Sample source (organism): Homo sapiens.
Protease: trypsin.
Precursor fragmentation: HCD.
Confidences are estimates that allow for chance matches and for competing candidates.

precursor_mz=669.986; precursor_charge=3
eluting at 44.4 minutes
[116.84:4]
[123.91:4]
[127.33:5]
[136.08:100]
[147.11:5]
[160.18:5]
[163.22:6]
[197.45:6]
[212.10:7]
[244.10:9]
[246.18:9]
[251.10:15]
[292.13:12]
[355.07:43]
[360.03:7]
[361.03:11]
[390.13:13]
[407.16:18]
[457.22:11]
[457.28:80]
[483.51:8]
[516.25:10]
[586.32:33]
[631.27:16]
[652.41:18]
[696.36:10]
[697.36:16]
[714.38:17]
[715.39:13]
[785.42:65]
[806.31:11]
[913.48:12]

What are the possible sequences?
(pyro)-QLYQDYSDVQAQEPNVK
Match confidence: high

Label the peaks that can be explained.
y1 147.11
y2 246.18
y4 457.28
y5 586.32
y6 714.38
y7 785.42
y8 913.48
b4 516.25
b5 631.27
y6-NH3 697.36
PN internal 212.10
QD internal 244.10
YS internal 251.10
YQ internal 292.13
YQD internal 407.16
imm(Y) 136.08

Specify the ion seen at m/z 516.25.
At m/z 516.25 the ion is b4, which denotes the first 4 residues (QLYQ), charge 1+.

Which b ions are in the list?
b4 and b5.

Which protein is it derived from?
Centromere protein U (CENPU, Q71F23), residues 363 to 379.